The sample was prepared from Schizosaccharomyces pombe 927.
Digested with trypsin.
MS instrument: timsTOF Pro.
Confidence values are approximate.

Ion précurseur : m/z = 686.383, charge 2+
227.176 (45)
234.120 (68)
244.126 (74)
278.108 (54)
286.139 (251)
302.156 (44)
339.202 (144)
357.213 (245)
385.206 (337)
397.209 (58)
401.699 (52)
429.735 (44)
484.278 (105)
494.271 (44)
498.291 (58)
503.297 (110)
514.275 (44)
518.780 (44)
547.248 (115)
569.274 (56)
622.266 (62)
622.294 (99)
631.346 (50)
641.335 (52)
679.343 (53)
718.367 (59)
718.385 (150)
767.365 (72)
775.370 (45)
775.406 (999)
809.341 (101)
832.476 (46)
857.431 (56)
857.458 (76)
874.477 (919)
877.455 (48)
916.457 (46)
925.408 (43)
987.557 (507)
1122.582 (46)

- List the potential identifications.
  1. IDGVIVGNTTVQR | 0.99

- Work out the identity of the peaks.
  286.139 b3, 357.213 a4, 385.206 b4, 498.291 b5, 503.297 y4, 718.385 y6, 775.406 y7, 874.477 y8, 987.557 y9

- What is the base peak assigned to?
  m/z 775.406 is y7: the last 7 residues (GNTTVQR), charge 1+.

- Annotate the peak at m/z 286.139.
  That's b3 at m/z 286.139, in other words the first 3 residues (IDG), charge 1+.

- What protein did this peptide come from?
  Dihydroorotate dehydrogenase (quinone), mitochondrial (ura3, P32747), residues 328 to 340.

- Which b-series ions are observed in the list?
  b3, b4 and b5.